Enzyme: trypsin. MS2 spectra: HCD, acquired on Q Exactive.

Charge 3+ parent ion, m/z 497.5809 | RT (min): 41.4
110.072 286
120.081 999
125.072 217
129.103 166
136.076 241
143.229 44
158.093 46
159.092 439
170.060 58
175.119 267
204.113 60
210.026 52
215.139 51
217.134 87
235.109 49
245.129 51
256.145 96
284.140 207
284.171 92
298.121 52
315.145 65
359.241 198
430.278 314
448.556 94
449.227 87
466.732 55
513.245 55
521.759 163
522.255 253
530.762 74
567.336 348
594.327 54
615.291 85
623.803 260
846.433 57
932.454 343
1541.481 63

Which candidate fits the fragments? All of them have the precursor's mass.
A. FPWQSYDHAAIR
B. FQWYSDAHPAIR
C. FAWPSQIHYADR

Answer: A (FPWQSYDHAAIR). Matched b and y ions: 10 for A, 2 for B and 1 for C.

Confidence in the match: 99%
Explained peaks: 110.07 -> H immonium, 120.08 -> F immonium, 136.08 -> Y immonium, 158.09 -> y1-NH3, 159.09 -> W immonium, 175.12 -> y1, 217.13 -> a2, 245.13 -> b2, 256.15 -> internal PW-CO, 284.14 -> internal PW, 284.17 -> y5(2+), 315.15 -> internal WQ, 359.24 -> y3, 430.28 -> y4, 448.56 -> y11(3+), 466.73 -> y8(2+), 521.76 -> y9-H2O(2+), 522.26 -> y9-NH3(2+), 530.76 -> y9(2+), 567.34 -> y5, 615.29 -> y10-NH3(2+), 623.80 -> y10(2+), 932.45 -> y8